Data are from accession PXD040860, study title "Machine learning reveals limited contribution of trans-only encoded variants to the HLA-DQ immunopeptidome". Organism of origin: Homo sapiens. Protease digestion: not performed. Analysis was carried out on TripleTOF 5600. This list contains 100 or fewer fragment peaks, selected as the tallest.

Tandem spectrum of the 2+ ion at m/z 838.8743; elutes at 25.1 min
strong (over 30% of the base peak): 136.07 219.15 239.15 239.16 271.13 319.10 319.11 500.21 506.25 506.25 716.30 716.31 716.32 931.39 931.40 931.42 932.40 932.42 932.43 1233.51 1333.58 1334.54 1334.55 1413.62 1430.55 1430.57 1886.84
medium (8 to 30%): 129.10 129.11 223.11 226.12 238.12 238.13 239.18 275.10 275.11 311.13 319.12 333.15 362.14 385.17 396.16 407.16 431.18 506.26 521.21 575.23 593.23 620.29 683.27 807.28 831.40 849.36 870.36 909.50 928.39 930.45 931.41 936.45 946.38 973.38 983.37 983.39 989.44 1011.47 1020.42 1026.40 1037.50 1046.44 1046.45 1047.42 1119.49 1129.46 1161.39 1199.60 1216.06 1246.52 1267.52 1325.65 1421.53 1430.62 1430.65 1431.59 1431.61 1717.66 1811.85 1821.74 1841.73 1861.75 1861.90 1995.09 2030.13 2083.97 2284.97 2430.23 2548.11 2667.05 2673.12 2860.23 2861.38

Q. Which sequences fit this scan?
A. FVPSAEDFYDCRVE, firm, 99%

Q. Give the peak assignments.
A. {"Y immonium": 136.07, "b12-NH3": 1413.62, "y7": 931.40, "a2": 219.15, "y4": 506.25, "y11": 1333.58, "y10": 1246.52, "y8": 1046.44, "b12": 1430.62, "b12+i": 1431.61}